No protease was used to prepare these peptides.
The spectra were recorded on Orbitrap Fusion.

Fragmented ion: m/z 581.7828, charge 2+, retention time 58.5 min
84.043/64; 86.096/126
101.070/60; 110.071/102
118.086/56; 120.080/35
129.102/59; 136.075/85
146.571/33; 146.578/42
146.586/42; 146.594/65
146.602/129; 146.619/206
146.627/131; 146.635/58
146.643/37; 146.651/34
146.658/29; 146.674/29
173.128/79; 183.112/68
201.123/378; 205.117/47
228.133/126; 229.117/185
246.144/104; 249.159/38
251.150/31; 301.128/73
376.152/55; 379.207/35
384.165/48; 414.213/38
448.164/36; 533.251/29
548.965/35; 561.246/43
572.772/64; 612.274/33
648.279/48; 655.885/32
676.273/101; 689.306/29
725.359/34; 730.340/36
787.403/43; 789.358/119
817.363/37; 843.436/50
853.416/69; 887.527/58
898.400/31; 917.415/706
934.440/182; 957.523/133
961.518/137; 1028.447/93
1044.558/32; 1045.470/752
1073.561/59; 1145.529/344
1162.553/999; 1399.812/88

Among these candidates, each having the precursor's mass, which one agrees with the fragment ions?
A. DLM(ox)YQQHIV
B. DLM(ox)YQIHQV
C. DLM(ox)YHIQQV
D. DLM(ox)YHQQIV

The answer is C, DLM(ox)YHIQQV.

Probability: 99%
Assignments:
84.043,Imm-Q-NH3
86.096,Imm-L/I
101.070,Imm-Q
110.071,Imm-H
118.086,y1
136.075,Imm-Y
201.123,a2
228.133,y2-H2O
229.117,b2
246.144,y2
251.150,int HI
301.128,int YH
376.152,b3
379.207,int HIQ
414.213,int YHI
448.164,int M(ox)YH
561.246,int LM(ox)YH
572.772,parent-H2O++
612.274,b5-CH4SO
648.279,a5
676.273,b5
725.359,b6-CH4SO
787.403,y6
789.358,b6
853.416,b7-CH4SO
917.415,b7
934.440,y7
1028.447,b8-NH3
1045.470,b8
1162.553,parent